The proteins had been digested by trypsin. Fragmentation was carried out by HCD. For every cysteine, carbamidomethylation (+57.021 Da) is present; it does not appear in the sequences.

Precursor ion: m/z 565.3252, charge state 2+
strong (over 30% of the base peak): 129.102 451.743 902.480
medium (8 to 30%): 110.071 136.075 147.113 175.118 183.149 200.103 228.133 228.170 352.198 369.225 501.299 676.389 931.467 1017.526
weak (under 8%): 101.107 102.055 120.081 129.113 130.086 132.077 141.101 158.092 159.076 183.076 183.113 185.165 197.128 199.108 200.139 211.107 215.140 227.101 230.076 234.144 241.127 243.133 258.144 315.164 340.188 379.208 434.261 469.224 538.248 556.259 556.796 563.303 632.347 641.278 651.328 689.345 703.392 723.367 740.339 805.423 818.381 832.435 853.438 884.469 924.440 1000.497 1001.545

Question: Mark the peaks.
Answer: 147.113 -> y1 +K; 234.144 -> y2 +S; 434.261 -> y4 +SI; 563.303 -> y5 +E; 676.389 -> y6 +L; 805.423 -> y7 +E; 902.480 -> y8 +P; 451.743 -> y8(2+); 1001.545 -> y9 +V; 228.170 -> b2 +KV; 129.102 -> y1-H2O; 130.086 -> y1-NH3; 884.469 -> y8-H2O; 340.188 -> b6-NH3(2+); 101.107 -> a1; 556.259 -> int(PELES); 102.055 -> Imm-E

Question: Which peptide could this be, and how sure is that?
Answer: KVPELESISK
Est. probability: 99%

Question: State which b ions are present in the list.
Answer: b2.

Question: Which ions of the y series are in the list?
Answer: y1, y2, y4, y5, y6, y7, y8 and y9.

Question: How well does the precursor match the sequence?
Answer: m/z calculated: 565.3268. Resulting error: -2.8 ppm.

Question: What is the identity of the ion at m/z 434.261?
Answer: m/z 434.261, ion y4, the last 4 residues (SISK), charge 1+.